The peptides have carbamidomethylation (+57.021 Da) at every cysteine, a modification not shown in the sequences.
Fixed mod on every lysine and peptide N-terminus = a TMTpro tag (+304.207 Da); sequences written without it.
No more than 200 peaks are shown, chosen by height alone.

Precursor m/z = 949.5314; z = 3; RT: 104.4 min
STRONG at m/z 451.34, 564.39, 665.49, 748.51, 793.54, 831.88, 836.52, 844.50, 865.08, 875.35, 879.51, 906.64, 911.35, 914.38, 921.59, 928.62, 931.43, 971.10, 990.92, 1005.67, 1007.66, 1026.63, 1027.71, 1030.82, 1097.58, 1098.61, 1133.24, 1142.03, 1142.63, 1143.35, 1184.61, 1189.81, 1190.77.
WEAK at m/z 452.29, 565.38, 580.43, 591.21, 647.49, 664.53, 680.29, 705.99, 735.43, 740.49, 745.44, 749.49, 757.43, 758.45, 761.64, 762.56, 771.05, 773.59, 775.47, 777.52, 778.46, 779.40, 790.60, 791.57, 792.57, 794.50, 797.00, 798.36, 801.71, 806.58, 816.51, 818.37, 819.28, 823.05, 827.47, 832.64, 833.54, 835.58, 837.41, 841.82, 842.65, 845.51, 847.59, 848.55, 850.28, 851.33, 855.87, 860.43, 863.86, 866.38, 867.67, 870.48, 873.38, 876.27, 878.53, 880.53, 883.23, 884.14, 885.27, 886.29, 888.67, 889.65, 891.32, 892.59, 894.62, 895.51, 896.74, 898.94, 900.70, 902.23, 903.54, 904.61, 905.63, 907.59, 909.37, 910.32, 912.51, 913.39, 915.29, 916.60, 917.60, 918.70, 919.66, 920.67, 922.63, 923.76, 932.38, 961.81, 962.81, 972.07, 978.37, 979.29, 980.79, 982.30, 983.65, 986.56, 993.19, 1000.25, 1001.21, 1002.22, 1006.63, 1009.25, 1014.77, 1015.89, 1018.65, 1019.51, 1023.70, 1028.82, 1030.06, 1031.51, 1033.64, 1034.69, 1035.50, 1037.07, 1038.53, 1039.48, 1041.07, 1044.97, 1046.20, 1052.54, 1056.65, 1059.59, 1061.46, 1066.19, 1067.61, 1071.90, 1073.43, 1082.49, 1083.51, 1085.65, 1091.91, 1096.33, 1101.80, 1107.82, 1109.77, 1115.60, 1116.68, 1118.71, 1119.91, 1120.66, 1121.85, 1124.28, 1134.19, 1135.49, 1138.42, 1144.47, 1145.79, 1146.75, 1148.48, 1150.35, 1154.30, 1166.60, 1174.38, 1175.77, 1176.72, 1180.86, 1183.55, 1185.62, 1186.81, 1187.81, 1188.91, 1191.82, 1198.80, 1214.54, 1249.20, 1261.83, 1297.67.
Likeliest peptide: SLDSATFASPQDFGLVLQTLK
Assignment confidence: 99%
Mods: only the fixed ones
Elemental formula: C117[13C]14H210N26[15N]4O39
Error: +0.0 ppm
Matched intensity: 36%
Bond coverage: 13 of 20
Protein match: Leucine-rich repeat-containing protein 41 (LRRC41, Q15345)
Taxon: Homo sapiens
Measured neutral mass: 2845.572 Da
Specificity: one end was not made by the enzyme
Matched peaks: 451.34 = y1, 564.39 = y2, 665.49 = y3, 793.54 = y4, 906.64 = y5, 1005.67 = y6, 1175.77 = y8, 911.35 = y14^2, 778.46 = b5, 879.51 = b6, 1097.58 = b8, 1184.61 = b9, 836.52 = b13^2, 865.08 = b14^2, 921.59 = b15^2, 971.10 = b16^2, 1027.71 = b17^2, 1142.03 = b19^2, 827.47 = b13-H2O^2, 1133.24 = b19-H2O^2, 1189.81 = b20-H2O^2, 452.29 = y1+i, 565.38 = y2+i, 794.50 = y4+i, 907.59 = y5+i, 1006.63 = y6+i, 1098.61 = b8+i, 1176.72 = y8+i, 1185.62 = b9+i

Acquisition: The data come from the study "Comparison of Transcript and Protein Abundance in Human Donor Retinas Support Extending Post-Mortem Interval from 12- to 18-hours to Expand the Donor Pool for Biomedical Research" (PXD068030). Sample organism: Homo sapiens. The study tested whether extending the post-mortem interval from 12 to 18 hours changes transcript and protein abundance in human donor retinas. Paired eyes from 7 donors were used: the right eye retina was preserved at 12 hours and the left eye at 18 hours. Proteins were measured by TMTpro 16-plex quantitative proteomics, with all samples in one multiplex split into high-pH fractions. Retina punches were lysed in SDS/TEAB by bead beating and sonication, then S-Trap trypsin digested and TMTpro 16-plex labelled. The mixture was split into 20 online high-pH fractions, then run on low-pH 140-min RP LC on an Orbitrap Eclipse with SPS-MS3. Sample details: material: retina (macular punch inferior to fovea); mixed in multiplex: post-mortem interval 12 h and 18 h, 7 donors; fraction: high pH fraction 32% acetonitrile. Digestion of the proteins employed trypsin. Acquired on Orbitrap Eclipse with CID. Fragment masses are of low resolution, good to about 0.5 m/z.